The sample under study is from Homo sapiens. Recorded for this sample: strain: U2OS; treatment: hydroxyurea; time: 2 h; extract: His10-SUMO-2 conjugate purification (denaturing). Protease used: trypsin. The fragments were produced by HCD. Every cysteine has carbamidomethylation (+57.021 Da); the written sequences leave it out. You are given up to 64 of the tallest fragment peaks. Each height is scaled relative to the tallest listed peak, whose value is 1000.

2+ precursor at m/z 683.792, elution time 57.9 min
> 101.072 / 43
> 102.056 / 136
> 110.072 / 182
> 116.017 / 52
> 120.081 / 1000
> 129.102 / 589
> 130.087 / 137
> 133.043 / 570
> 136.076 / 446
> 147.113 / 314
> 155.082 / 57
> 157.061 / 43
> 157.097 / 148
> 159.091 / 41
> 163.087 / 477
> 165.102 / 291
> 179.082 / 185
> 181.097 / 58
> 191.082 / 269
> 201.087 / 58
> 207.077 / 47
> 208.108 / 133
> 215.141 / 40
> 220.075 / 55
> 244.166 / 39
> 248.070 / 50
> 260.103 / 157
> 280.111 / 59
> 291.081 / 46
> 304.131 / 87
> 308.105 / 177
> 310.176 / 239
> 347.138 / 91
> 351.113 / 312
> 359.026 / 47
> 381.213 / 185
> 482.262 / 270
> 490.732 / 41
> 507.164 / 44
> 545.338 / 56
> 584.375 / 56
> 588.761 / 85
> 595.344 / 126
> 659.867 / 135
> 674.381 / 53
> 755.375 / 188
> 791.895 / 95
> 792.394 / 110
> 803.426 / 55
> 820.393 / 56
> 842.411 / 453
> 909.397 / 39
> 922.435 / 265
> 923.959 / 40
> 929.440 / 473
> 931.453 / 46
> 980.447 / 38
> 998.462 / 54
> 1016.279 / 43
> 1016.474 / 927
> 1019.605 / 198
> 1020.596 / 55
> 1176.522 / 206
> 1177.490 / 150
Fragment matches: 147.113 = y1; 310.176 = y2; 381.213 = y3; 482.262 = y4; 595.344 = y5; 755.375 = y6; 842.411 = y7; 929.440 = y8; 1016.474 = y9; 588.761 = y10++; 191.082 = b1; 351.113 = b2; 129.102 = y1-H2O; 130.087 = y1-NH3; 998.462 = y9-H2O; 507.164 = b4-H2O; 163.087 = a1; 215.141 = int(IT); 220.075 = int(CS-CO); 248.070 = int(CS); 120.081 = immonium F; 133.043 = immonium C(cam); 136.076 = immonium Y
Candidates: {"[+43.0058]-FCSSSCITAYK": 0.99}
PTMs: carbamylation on the N-terminus
Formula: C57H87N15O20S2
Share of listed intensity explained: 65%
Organism: Homo sapiens
Residues the ladder does not order: none